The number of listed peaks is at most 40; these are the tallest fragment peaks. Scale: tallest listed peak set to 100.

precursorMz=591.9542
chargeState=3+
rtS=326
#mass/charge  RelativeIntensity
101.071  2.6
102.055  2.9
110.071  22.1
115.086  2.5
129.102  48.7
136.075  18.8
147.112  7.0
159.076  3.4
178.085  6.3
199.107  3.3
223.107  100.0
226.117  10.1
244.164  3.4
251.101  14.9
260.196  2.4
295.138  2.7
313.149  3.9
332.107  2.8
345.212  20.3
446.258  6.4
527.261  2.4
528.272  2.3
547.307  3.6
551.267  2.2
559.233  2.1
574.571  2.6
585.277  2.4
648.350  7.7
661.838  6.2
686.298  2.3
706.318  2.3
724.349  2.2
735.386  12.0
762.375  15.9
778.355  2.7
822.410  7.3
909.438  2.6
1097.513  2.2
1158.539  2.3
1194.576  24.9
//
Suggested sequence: SYSNKPTSSSSTTTPTK, probability 99%
Mods: none; Molecular formula: C73H120N20O31; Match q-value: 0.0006; Protein: Putative fatty acid elongase DDB_G0272012 (DDB_G0272012, Q86JM5)
Interpreted peaks:
y1-H2O+: 129.102
imm. Y: 136.075
y1+: 147.112
PT internal: 199.107
a2+: 223.107
b2+: 251.101
y3+: 345.212
y4+: 446.258
y5+: 547.307
y6+: 648.350
y13++: 661.838
b14-H2O++: 706.318
y7+: 735.386
y15++: 762.375
b7+: 778.355
y8+: 822.410
y9+: 909.438
y11+: 1097.513
y12+: 1194.576

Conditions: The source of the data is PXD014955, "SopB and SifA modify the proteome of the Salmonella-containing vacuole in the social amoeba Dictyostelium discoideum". Species listed for the study: Dictyostelium discoideum and Salmonella enterica subsp. enterica serovar Typhimurium str. 14028S. Sample conditions: fraction: gel slice 2. Peptides were produced with trypsin as the protease. Fragmentation by HCD; spectra measured on Q Exactive.